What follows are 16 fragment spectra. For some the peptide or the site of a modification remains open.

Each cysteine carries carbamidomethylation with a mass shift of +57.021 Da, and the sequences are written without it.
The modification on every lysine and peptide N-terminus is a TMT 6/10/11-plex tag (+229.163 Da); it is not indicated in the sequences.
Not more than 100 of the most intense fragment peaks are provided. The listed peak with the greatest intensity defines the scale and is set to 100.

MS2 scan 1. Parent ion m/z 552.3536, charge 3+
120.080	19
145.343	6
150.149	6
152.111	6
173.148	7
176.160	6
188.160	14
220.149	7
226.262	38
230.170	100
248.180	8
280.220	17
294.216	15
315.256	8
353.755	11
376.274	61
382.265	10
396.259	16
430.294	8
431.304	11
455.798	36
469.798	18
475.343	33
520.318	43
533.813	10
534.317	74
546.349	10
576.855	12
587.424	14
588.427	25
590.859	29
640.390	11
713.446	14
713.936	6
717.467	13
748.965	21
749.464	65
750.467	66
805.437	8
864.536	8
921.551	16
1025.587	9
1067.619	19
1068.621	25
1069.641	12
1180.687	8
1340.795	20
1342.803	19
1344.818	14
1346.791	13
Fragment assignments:
376.27: y1 +K
475.34: y2 +V
588.43: y3 +L
717.47: y4 +E
864.54: y5 +F
921.55: y6 +G
1068.62: y7 +F
587.42: b1 +K
294.22: b1^2+
396.26: b3^2+ +FG
469.80: b4^2+ +F
1067.62: b5 +E
534.32: b5^2+
590.86: b6^2+ +L
640.39: b7^2+ +V
546.35: prec-H2O^3+
120.08: Imm-F
230.17: tag ion
ID: KFGFELVK - 0.99
Precursor error: -2.2 ppm
Residues the ladder does not order: none

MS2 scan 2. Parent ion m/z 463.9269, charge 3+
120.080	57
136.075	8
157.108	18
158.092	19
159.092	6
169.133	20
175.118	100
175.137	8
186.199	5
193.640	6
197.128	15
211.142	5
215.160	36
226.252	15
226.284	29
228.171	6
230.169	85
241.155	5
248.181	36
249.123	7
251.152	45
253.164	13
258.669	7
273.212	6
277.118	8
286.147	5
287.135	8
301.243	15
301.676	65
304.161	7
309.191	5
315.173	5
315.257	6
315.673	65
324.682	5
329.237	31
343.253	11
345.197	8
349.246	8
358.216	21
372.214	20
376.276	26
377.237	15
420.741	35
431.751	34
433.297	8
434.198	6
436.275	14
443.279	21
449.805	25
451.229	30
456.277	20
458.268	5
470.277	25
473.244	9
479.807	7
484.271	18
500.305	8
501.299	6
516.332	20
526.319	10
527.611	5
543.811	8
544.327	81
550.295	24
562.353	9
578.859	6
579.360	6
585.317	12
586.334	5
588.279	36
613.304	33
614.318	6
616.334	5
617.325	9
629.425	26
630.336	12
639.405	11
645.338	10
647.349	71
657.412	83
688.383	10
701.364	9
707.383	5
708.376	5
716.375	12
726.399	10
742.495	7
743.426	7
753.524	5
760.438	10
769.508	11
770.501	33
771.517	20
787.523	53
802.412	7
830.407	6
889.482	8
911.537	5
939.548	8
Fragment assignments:
175.12: y1 +R
304.16: y2 +E
451.23: y3 +F
550.30: y4 +V
647.35: y5 +P
760.44: y6 +L
889.48: y7 +E
193.64: b1^2+ +R
501.30: b2 +D
251.15: b2^2+
630.34: b3 +E
315.67: b3^2+
743.43: b4 +L
372.21: b4^2+
420.74: b5^2+ +P
939.55: b6 +V
470.28: b6^2+
543.81: b7^2+ +F
157.11: y1-H2O
158.09: y1-NH3
286.15: y2-H2O
287.14: y2-NH3
434.20: y3-NH3
315.17: y5-H2O^2+
484.27: b2-NH3
613.30: b3-NH3
726.40: b4-NH3
120.08: Imm-F
230.17: tag ion
ID: RDELPVFER - 0.99
Precursor error: -1.9 ppm
Residues the ladder does not order: none

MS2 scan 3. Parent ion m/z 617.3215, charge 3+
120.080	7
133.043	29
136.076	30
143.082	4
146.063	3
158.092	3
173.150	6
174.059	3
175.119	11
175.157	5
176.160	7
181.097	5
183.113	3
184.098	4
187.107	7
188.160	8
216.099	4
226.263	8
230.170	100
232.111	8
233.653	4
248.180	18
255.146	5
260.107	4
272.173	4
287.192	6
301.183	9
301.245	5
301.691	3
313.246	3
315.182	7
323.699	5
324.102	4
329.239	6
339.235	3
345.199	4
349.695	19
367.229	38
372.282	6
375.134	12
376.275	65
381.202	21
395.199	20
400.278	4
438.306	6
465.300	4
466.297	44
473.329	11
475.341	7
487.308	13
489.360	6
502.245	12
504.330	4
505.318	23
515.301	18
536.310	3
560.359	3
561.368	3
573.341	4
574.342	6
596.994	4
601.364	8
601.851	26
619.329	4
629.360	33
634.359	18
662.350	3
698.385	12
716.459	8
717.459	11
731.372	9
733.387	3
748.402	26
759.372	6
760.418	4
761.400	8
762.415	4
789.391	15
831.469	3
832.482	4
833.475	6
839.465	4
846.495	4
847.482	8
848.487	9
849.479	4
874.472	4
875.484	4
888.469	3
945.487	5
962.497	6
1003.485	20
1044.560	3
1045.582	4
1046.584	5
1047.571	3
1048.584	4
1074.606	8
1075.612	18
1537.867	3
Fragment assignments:
376.28: y1 +K
505.32: y2 +E
634.36: y3 +E
748.40: y4 +N
962.50: y6 +DV
367.23: b1 +H
466.30: b2 +V
233.65: b2^2+
629.36: b3 +Y
315.18: b3^2+
789.39: b4 +C
395.20: b4^2+
1003.49: b6 +VD
502.25: b6^2+
487.31: y2-H2O
731.37: y4-NH3
339.24: a1
438.31: a2
601.36: a3
761.40: a4
232.11: int(CV-CO)
260.11: int(CV)
324.10: int(YC)
375.13: int(CVD)
133.04: Imm-C(cam)
136.08: Imm-Y
230.17: tag ion
ID: HVYCVDVNEEK - 0.99
Precursor error: -1.0 ppm
Residues the ladder does not order: none

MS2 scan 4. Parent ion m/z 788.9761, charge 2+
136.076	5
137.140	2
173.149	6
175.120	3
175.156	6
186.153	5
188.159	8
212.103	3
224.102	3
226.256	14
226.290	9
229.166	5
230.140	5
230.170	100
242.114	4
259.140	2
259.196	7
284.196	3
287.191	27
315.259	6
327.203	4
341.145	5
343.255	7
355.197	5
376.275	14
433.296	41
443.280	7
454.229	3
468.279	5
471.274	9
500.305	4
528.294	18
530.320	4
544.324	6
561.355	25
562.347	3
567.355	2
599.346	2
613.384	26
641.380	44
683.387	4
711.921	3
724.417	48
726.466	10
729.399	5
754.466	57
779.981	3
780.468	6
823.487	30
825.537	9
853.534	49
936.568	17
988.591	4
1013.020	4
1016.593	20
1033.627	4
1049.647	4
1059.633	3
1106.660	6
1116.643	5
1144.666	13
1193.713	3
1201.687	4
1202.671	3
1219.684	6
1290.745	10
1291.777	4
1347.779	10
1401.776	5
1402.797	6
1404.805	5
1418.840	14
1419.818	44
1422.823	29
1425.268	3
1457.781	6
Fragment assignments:
376.28: y1 +K
433.30: y2 +G
561.36: y3 +Q
724.42: y4 +Y
823.49: y5 +V
936.57: y6 +L
1049.65: y7 +L
1193.71: y9 +SG
1290.75: y10 +P
287.19: b1 +G
471.27: b3 +PS
528.29: b4 +G
641.38: b5 +L
754.47: b6 +L
853.53: b7 +V
1016.59: b8 +Y
1144.67: b9 +Q
1201.69: b10 +G
544.32: y3-NH3
259.20: a1
443.28: a3
500.31: a4
613.38: a5
726.47: a6
825.54: a7
780.47: prec-NH3^2+
224.10: int(PSG-H2O)
242.11: int(PSG)
284.20: int(GLL)
355.20: int(PSGL)
468.28: int(PSGLL)
136.08: Imm-Y
230.17: tag ion
ID: GPSGLLVYQGK - 0.99
Precursor error: -0.9 ppm
Residues the ladder does not order: none

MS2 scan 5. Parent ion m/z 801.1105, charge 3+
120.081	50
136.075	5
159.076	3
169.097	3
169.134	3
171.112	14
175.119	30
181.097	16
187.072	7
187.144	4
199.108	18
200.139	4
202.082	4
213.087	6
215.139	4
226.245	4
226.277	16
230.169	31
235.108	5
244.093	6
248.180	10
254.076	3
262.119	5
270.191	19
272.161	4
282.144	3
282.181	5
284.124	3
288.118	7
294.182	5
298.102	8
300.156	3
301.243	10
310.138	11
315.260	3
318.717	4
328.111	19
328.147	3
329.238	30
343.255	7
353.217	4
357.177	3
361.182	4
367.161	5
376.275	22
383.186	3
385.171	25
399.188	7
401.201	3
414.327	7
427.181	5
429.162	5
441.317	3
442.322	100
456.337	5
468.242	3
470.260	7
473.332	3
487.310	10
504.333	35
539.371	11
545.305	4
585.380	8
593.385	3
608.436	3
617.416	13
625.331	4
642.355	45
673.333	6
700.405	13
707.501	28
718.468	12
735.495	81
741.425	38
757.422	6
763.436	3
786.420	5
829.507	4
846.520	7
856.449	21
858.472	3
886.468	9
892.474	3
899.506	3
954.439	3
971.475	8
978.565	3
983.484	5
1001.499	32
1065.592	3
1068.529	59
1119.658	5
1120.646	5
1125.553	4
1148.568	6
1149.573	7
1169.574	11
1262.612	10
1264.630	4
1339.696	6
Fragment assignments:
175.12: y1 +R
361.18: y3 +AD
181.10: y3^2+
545.31: y5 +AL
642.36: y6 +P
741.43: y7 +V
856.45: y8 +D
971.48: y9 +D
1068.53: y10 +P
1169.57: y11 +T
329.24: b1 +V
442.32: b2 +L
539.37: b3 +P
735.50: b5 +PV
1119.66: b9
625.33: y6-NH3
301.24: a1
414.33: a2
707.50: a5
159.08: int(EG-CO)
169.10: int(PA)
171.11: int(GL)
187.07: int(EG)
187.14: int(LT-CO)
199.11: int(PT)
213.09: int(PD)
215.14: int(LT)
272.16: int(GLT)
282.14: int(EGL-H2O)
282.18: int(PAL)
288.12: int(TEG)
294.18: int(PPV)
300.16: int(EGL)
310.14: int(PTE-H2O)
328.11: int(PDD)
328.15: int(PTE)
353.22: int(PALA)
385.17: int(PTEG)
401.20: int(TEGL)
427.18: int(PDDV)
429.16: int(TPDD)
468.24: int(PALAD)
230.17: tag ion
ID: VLPPVPTEGLTPDDVPALADR - 0.99
Precursor error: -0.3 ppm
Residues the ladder does not order: P4-V5, P6-G9, A17-L18, A19-D20

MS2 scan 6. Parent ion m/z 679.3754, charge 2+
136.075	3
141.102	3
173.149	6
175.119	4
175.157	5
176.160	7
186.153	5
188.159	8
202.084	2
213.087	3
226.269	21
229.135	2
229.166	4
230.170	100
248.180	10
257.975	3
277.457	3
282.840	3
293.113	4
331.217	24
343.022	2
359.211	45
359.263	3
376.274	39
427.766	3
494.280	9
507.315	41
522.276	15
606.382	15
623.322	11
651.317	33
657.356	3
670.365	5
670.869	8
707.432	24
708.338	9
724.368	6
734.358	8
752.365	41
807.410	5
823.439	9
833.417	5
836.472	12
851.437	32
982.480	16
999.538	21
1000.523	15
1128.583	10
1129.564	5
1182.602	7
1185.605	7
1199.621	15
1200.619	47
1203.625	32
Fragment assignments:
376.27: y1 +K
507.32: y2 +M
606.38: y3 +V
707.43: y4 +T
836.47: y5 +E
999.54: y6 +Y
359.21: b1 +E
522.28: b2 +Y
651.32: b3 +E
752.37: b4 +T
851.44: b5 +V
982.48: b6 +M
734.36: b4-H2O
833.42: b5-H2O
331.22: a1
494.28: a2
623.32: a3
724.37: a4
823.44: a5
670.37: prec-H2O^2+
670.87: prec-NH3^2+
293.11: int(YE)
136.08: Imm-Y
230.17: tag ion
ID: EYETVMK - 0.99
Precursor error: -0.2 ppm
Residues the ladder does not order: none

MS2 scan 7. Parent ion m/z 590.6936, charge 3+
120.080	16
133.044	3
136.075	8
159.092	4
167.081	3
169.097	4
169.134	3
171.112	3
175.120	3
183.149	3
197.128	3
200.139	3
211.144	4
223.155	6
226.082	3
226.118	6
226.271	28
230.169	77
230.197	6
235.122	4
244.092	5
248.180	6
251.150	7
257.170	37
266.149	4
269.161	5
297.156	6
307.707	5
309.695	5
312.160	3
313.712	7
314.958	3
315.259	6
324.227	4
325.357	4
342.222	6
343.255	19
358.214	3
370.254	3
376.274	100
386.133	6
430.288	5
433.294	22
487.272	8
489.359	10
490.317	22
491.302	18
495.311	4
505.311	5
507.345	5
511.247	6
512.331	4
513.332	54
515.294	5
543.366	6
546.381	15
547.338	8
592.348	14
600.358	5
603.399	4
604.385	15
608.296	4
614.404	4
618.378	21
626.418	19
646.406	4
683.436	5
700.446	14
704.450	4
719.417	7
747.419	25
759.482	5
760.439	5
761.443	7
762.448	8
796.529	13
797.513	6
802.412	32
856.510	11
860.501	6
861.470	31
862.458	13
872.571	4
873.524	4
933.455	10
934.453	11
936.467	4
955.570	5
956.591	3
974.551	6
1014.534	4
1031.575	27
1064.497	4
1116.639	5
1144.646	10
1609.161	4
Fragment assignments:
376.27: y1 +K
513.33: y2 +H
257.17: y2^2+
626.42: y3 +L
313.71: y3^2+
370.25: y4^2+ +L
796.53: y5 +G
512.33: y7^2+ +NL
343.26: b1 +L
490.32: b2 +F
618.38: b3 +Q
747.42: b4 +E
861.47: b5 +N
974.55: b6 +L
1031.58: b7 +G
1144.65: b8 +L
1014.53: b7-NH3
315.26: a1
171.11: int(LG)
223.16: int(LH-CO)
226.08: int(EN-H2O)
244.09: int(EN)
251.15: int(LH)
120.08: Imm-F
230.17: tag ion
ID: LFQENLGLLHK - 0.99
Precursor error: -0.9 ppm
Residues the ladder does not order: none

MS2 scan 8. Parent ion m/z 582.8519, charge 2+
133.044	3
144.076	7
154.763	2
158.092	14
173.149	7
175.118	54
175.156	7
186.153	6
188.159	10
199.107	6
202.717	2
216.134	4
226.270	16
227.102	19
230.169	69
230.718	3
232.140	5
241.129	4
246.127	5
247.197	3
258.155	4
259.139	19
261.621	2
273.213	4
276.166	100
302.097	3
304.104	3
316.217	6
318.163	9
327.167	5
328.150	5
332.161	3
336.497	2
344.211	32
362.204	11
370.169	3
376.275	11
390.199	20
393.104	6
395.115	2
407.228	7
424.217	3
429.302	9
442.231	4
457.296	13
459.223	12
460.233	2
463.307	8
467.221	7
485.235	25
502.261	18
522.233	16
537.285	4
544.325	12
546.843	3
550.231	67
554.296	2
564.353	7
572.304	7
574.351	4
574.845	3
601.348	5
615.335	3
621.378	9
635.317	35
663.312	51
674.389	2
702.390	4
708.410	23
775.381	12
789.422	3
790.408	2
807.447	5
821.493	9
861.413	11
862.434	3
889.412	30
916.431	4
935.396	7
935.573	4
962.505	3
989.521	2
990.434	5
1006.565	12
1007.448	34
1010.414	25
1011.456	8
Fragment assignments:
376.28: y1 +K
463.31: y2 +S
564.35: y3 +T
621.38: y4 +G
708.41: y5 +S
821.49: y6 +I
344.21: b1 +N
457.30: b2 +I
544.33: b3 +S
601.35: b4 +G
702.39: b5 +T
789.42: b6 +S
316.22: a1
429.30: a2
230.17: tag ion
ID: NISGTSK - 0.90
Precursor error: -2.0 ppm
Residues the ladder does not order: none

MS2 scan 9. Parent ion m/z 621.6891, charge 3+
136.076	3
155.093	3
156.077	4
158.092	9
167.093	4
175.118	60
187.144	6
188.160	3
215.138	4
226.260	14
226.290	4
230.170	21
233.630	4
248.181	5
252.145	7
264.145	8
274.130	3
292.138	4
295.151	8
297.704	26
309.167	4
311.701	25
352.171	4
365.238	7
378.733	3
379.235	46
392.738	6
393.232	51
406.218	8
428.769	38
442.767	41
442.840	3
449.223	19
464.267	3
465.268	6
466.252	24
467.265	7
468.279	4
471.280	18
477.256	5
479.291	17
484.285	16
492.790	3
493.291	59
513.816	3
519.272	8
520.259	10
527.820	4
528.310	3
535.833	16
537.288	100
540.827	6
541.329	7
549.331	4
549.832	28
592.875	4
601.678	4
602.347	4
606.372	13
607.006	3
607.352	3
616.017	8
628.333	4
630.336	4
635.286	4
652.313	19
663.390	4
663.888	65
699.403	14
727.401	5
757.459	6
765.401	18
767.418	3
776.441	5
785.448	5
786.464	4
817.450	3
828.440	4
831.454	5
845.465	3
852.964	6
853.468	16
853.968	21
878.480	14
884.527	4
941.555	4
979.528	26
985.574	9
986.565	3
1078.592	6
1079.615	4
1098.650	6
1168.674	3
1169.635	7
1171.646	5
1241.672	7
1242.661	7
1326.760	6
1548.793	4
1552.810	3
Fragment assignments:
175.12: y1 +R
979.53: y8
1078.59: y9 +V
467.27: y12^3+ +HAL
393.23: b1 +Y
464.27: b2 +A
785.45: b5 +HAL
884.53: b6 +V
442.77: b6^2+
158.09: y1-NH3
727.40: y13-NH3^2+
365.24: a1
616.02: prec-NH3^3+
136.08: Imm-Y
230.17: tag ion
ID: YAHALVFGILLTCR - 0.70

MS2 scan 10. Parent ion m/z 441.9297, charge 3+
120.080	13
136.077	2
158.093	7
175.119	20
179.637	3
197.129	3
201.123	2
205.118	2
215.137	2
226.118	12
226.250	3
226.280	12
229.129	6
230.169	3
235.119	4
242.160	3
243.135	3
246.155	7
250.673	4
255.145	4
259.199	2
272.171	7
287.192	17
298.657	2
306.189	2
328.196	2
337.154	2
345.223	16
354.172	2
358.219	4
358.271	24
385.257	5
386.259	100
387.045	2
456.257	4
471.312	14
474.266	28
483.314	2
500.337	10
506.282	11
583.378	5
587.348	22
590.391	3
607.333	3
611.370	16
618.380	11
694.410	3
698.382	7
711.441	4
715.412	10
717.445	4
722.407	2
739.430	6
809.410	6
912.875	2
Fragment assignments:
175.12: y1 +R
272.17: y2 +P
205.12: y3^2+ +H
506.28: y4 +P
607.33: y5 +T
471.31: b2 +QL
618.38: b3 +F
717.45: b4 +V
158.09: y1-NH3
255.15: y2-NH3
590.39: a3
120.08: Imm-F
230.17: tag ion
ID: QLFVTPHPR - 0.99
Precursor error: +0.8 ppm
Residues the ladder does not order: Q1-L2

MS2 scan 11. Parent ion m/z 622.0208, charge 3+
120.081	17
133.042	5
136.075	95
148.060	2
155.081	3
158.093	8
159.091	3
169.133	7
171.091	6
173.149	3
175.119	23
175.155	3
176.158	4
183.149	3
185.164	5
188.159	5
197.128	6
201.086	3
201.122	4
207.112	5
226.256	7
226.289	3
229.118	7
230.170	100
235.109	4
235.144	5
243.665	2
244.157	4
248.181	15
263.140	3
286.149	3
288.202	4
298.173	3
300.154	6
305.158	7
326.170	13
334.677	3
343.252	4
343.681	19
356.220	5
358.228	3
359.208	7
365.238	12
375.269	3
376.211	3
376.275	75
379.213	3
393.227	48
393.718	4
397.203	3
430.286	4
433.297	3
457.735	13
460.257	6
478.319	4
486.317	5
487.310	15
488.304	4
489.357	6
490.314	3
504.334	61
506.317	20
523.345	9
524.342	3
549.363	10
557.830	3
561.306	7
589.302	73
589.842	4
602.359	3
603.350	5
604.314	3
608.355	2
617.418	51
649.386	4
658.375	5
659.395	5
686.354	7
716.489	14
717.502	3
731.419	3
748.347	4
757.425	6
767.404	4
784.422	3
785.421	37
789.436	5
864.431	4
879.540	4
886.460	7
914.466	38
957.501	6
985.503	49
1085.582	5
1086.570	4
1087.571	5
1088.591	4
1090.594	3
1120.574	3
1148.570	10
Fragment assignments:
376.28: y1 +K
504.33: y2 +Q
617.42: y3 +I
716.49: y4 +V
879.54: y5 +Y
359.21: b1 +E
460.26: b2 +T
589.30: b3 +E
686.35: b4 +P
785.42: b5 +V
914.47: b6 +E
985.50: b7 +A
1148.57: b8 +Y
487.31: y2-NH3
244.16: y2-NH3^2+
561.31: a3
757.43: a5
957.50: a7
1120.57: a8
169.13: int(PV-CO)
197.13: int(PV)
201.09: int(EA)
201.12: int(VE-CO)
207.11: int(AY-CO)
229.12: int(VE)
235.11: int(AY)
235.14: int(YV-CO)
263.14: int(YV)
300.15: int(VEA)
326.17: int(EPV)
136.08: Imm-Y
230.17: tag ion
ID: ETEPVEAYVIQK - 0.99
Precursor error: +0.6 ppm
Residues the ladder does not order: none

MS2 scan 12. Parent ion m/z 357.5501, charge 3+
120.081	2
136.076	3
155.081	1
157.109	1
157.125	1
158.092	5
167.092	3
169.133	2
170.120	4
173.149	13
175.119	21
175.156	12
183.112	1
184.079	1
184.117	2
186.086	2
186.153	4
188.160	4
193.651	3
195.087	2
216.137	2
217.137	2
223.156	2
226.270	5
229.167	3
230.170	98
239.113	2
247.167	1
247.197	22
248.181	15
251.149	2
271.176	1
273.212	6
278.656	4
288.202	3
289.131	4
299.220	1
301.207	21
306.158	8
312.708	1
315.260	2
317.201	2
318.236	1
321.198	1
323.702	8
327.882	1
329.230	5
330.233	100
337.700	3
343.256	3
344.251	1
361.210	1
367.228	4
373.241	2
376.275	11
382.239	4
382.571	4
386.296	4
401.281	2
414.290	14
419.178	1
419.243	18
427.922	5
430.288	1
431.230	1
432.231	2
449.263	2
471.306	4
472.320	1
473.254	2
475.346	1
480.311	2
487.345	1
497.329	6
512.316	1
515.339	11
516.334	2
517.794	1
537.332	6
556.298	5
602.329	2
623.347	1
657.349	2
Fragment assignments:
175.12: y1 +R
306.16: y2 +M
419.24: y3 +L
556.30: y4 +H
278.66: y4^2+
657.35: y5 +T
301.21: b1 +A
414.29: b2 +I
515.34: b3 +T
157.11: y1-H2O
158.09: y1-NH3
289.13: y2-NH3
497.33: b3-H2O
273.21: a1
386.30: a2
487.35: a3
230.17: tag ion
ID: AITHLMR - 0.99
Precursor error: +1.4 ppm
Residues the ladder does not order: none

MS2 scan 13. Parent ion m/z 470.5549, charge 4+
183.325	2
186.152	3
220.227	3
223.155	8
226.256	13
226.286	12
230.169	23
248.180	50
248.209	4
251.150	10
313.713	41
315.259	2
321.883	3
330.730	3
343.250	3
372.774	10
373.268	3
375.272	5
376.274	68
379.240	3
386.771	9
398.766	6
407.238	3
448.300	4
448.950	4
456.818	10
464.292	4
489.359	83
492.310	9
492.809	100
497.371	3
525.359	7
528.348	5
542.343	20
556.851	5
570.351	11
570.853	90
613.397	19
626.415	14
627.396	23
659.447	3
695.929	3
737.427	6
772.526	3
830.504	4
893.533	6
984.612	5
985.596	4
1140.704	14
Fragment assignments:
376.27: y1 +K
626.42: y3 +LH
313.71: y3^2+
448.30: y5^2+ +RI
984.61: b7
1140.70: b8 +R
570.85: b8^2+
627.40: b9^2+ +I
230.17: tag ion
ID: NFPALLVRILHK - 0.35 / NFPALLVRIHLK - 0.25
Two adjacent residues could be the other way round.

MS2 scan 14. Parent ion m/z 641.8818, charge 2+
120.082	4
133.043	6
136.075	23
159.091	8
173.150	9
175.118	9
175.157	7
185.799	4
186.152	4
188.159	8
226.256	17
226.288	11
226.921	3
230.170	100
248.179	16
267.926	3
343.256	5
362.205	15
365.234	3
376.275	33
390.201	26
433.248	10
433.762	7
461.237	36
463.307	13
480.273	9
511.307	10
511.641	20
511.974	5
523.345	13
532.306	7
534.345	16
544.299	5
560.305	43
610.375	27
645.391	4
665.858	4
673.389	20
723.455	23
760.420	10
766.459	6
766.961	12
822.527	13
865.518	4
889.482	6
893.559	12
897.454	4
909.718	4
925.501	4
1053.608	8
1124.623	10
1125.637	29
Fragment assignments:
376.28: y1 +K
523.35: y2 +F
610.38: y3 +S
723.46: y4 +L
822.53: y5 +V
893.56: y6 +A
390.20: b1 +C
461.24: b2 +A
560.31: b3 +V
673.39: b4 +L
760.42: b5 +S
889.48: b6-H2O
362.21: a1
532.31: a3
645.39: a4
120.08: Imm-F
133.04: Imm-C(cam)
230.17: tag ion
ID: CAVLSFK - 0.99
Precursor error: -2.4 ppm
Residues the ladder does not order: none

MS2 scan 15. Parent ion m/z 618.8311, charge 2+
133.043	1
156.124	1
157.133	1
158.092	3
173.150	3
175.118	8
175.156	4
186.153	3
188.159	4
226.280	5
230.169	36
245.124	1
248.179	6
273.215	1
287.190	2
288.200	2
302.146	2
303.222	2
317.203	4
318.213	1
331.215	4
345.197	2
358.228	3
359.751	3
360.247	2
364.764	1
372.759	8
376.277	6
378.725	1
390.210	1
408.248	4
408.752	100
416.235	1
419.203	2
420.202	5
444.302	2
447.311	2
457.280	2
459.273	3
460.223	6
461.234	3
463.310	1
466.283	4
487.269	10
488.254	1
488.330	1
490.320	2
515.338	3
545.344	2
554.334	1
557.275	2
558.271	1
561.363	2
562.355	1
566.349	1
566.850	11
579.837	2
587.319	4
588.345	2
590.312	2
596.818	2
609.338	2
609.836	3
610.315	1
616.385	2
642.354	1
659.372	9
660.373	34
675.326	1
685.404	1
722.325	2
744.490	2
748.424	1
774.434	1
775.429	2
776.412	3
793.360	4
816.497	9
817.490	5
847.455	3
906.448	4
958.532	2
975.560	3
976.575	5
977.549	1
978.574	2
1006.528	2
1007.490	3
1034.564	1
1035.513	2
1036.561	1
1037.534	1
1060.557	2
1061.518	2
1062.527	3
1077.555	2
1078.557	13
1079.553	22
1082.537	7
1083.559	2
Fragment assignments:
175.12: y1 +R
390.21: y4 +AGS
722.33: y7 +TCA
793.36: y8 +A
906.45: y9 +L
331.22: b1 +T
444.30: b2 +L
515.34: b3 +A
616.39: b4 +T
776.41: b5 +C
847.46: b6 +A
1062.53: b9 +AGS
158.09: y1-NH3
245.12: y2-NH3
302.15: y3-NH3
303.22: a1
748.42: a5
609.84: prec-H2O^2+
610.32: prec-NH3^2+
133.04: Imm-C(cam)
230.17: tag ion
ID: TLATCAAGSR - 0.90
Precursor error: -1.5 ppm
Residues the ladder does not order: A7-S9

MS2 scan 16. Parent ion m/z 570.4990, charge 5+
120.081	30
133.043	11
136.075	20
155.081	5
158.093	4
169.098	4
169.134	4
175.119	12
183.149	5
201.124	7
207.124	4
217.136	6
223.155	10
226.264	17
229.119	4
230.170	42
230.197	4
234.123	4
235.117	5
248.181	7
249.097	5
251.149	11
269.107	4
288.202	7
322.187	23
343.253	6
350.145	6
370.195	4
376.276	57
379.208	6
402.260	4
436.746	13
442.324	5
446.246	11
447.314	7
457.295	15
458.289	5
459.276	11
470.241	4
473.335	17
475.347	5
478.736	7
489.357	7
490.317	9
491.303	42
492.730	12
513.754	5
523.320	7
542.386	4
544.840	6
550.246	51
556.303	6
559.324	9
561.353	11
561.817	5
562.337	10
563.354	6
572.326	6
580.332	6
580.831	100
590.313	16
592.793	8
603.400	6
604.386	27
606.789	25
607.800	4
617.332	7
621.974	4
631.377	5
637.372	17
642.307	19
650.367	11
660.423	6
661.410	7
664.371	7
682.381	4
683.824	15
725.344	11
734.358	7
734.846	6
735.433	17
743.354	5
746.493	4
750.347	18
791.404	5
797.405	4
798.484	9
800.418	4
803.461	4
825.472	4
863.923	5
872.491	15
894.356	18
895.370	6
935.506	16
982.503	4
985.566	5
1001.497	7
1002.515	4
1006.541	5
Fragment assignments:
376.28: y1 +K
491.30: y2 +D
604.39: y3 +I
735.43: y4 +M
872.49: y5 +H
436.75: y5^2+
985.57: y6 +L
561.82: y7^2+ +H
682.38: y9^2+ +LQ
797.41: y18^3+
402.26: b2 +AT
459.28: b3 +G
590.31: b4 +M
750.35: b5 +C
492.73: b7^2+ +PH
550.25: b8^2+ +D
606.79: b9^2+ +I
642.31: b10^2+ +A
743.35: b12^2+ +TT
863.92: b14^2+ +LQ
621.97: b15^3+ +H
617.33: y8-NH3^2+
683.82: b11-H2O^2+
734.36: b12-H2O^2+
350.15: int(PHD)
379.21: int(LQH)
133.04: Imm-C(cam)
230.17: tag ion
ID: ATGMCPHDIATTLQHLHMIDK - 0.99
Precursor error: -0.5 ppm
Residues the ladder does not order: A1-T2, P6-H7, L13-Q14

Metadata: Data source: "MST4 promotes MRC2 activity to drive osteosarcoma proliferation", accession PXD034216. Biological source: Homo sapiens. Sample details: strain: SaOS-2; material: osteosarcoma cells; tmt mix: MST4 overexpression and empty vector control, three replicates each. Protein digestion was performed with trypsin. The instrument in this experiment was Orbitrap Fusion; ions were fragmented by HCD.